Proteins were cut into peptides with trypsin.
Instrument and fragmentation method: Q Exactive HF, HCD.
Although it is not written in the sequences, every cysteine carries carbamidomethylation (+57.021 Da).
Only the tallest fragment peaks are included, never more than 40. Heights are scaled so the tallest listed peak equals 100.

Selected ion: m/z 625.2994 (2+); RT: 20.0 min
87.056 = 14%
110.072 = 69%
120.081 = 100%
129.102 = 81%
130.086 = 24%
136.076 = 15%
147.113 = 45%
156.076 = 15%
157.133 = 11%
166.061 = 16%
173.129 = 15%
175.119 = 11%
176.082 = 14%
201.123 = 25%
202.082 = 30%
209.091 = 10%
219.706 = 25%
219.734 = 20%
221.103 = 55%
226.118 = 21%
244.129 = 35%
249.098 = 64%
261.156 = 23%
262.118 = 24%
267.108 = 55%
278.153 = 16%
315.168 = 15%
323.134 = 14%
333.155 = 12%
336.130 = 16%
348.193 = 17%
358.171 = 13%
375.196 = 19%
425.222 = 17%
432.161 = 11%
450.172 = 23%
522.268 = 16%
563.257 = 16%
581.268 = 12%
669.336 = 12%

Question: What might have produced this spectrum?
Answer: {"EHSNIFFNNK": "high"}

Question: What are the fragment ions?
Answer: 120.081 -> imm(F), 129.102 -> y1-H2O+, 110.072 -> imm(H), 249.098 -> b2-H2O+, 267.108 -> b2+, 147.113 -> y1+, 244.129 -> y2-NH3+, 202.082 -> internal SN, 130.086 -> y1-NH3+, 262.118 -> internal FN, 450.172 -> b4-H2O+, 261.156 -> y2+, 375.196 -> y3+, 336.130 -> b3-H2O+, 563.257 -> b5-H2O+, 522.268 -> y4+, 315.168 -> internal SNI, 87.056 -> imm(N), 358.171 -> y3-NH3+, 581.268 -> b5+, 669.336 -> y5+

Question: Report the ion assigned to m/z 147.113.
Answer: The m/z 147.113 peak is y1+, meaning the last residue (K), charge 1+.

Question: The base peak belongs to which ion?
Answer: The peak at m/z 120.081 is imm(F): the immonium ion of phenylalanine.

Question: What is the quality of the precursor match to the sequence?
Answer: The theoretical m/z is 625.3016, which gives an error of -3.6 ppm.